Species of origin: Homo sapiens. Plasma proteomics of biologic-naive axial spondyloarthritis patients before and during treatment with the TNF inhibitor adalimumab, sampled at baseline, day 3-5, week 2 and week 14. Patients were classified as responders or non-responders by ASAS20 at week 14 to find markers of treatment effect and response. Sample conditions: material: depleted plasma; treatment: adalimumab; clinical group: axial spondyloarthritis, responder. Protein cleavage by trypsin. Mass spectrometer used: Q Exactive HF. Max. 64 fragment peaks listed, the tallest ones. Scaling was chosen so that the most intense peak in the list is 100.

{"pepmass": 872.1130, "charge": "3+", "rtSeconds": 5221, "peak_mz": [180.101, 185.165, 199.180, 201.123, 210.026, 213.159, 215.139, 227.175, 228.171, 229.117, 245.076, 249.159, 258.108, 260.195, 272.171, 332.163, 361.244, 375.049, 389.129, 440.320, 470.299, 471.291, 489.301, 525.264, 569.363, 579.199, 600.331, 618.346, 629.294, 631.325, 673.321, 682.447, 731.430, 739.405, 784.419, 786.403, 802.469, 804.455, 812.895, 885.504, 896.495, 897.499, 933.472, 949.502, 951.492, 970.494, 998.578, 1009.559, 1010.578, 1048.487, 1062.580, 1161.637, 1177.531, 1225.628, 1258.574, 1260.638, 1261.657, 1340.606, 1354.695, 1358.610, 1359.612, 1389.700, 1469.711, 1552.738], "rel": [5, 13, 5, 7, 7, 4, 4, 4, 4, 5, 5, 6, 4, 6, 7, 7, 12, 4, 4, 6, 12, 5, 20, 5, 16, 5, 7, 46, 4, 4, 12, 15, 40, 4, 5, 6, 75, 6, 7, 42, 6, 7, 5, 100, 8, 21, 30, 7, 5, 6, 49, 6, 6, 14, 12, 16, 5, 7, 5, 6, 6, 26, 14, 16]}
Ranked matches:
  LVKVQ[+0.9840]LSNDFDEYIM[+15.9949]AIEQTIK	99%
Molecular formula: C117H188N26O39S | Calculated mass: 2613.3248 Da | Matched intensity: 74% | Cleavages seen: 15 of 21 | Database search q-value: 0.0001 | Protein match: Complement C3 (C3, P01024) | Position in protein: 1549-1570 | Neutral mass: 2613.317 Da
Peak annotations: a(2) at 185.165 | int LS at 201.123 | b(2) at 213.159 | int TI at 215.139 | int VK at 228.171 | int VQ[+0.9840] at 229.117 | int DE at 245.076 | int EQ at 258.108 | y(2) at 260.195 | int IM[+15.9949]A at 332.163 | y(3) at 361.244 | b(4) at 440.320 | int KVQ[+0.9840]L at 470.299 | y(4)-H2O at 471.291 | y(4) at 489.301 | b(5) at 569.363 | y(5)-H2O at 600.331 | y(5) at 618.346 | b(6) at 682.447 | y(6) at 731.430 | y(7) at 802.469 | y(8)-CH4SO at 885.504 | y(8) at 949.502 | y(9)-CH4SO at 998.578 | y(9) at 1062.580 | y(10) at 1225.628 | b(11) at 1260.638 | y(11) at 1354.695 | b(12) at 1389.700 | y(12) at 1469.711 | b(13) at 1552.738